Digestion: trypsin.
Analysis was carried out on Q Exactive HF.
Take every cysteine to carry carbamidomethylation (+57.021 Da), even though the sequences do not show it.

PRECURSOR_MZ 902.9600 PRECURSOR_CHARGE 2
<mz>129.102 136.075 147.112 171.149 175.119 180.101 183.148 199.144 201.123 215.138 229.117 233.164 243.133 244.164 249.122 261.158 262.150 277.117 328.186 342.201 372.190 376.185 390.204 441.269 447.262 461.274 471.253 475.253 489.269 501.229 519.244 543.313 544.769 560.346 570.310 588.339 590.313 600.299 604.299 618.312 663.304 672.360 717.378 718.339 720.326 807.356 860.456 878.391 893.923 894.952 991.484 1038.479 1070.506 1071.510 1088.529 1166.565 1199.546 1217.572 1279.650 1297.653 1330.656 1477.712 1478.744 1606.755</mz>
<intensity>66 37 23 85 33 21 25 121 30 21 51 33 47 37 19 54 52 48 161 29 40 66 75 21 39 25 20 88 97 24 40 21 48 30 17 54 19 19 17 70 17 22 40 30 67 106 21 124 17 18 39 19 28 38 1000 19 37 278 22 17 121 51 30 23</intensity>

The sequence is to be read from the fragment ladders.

The precursor m/z of 902.9600 at charge 2+ translates to a neutral mass of 1803.905 Da.

Take water plus a proton (19.018) as the start and read the y series from the C-terminus:
y1 175.119: +156.101 = R
y2 262.150: +87.031 = S
y ion 663.304: +401.154 = an unread stretch
y ion 720.326: +57.022 = G
y ion 807.356: +87.030 = S
y ion 878.391: +71.035 = A
y ion 991.484: +113.093 = L/I
y ion 1088.529: +97.045 = P
y ion 1217.572: +129.043 = E
y ion 1330.656: +113.084 = L/I
y ion 1477.712: +147.056 = F
y ion 1606.755: +129.043 = E
What is left from the last y ion to MH+: 198.16 = an unread stretch

b ions in order from the N-terminus, measured from a proton (1.007):
b2 199.144: +198.137 = a mass that would fit V + V
b3 328.186: +129.042 = E
b4 475.253: +147.067 = F
b5 588.339: +113.086 = L/I
b6 717.378: +129.039 = E

Together the steps give [198.137]EFLEPLASG[401.154]SR, with each open stretch written as its mass. L = Leu or Ile.

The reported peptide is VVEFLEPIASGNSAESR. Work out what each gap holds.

- VV: calculated 198.137, observed 198.137
- NSAE: calculated 401.155, observed 401.154
Calculated mass 1803.900 Da; observed 1803.905 Da.

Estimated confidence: 99%
Fragment assignments: 175.119 -> y1 | 262.150 -> y2 | 663.304 -> y6 | 720.326 -> y7 | 807.356 -> y8 | 878.391 -> y9 | 991.484 -> y10 | 1088.529 -> y11 | 544.769 -> y11(2+) | 1217.572 -> y12 | 1330.656 -> y13 | 1477.712 -> y14 | 1606.755 -> y15 | 199.144 -> b2 | 328.186 -> b3 | 475.253 -> b4 | 588.339 -> b5 | 717.378 -> b6 | 1071.510 -> y11-NH3 | 171.149 -> a2 | 447.262 -> a4 | 560.346 -> a5 | 201.123 -> VE-CO internal | 215.138 -> LE-CO internal | 229.117 -> VE internal | 233.164 -> FL-CO internal | 243.133 -> LE internal | 249.122 -> EF-CO internal | 261.158 -> FL internal | 277.117 -> EF internal | 372.190 -> EFL-H2O internal | 376.185 -> VEF internal | 390.204 -> EFL internal | 489.269 -> VEFL internal | 519.244 -> EFLE internal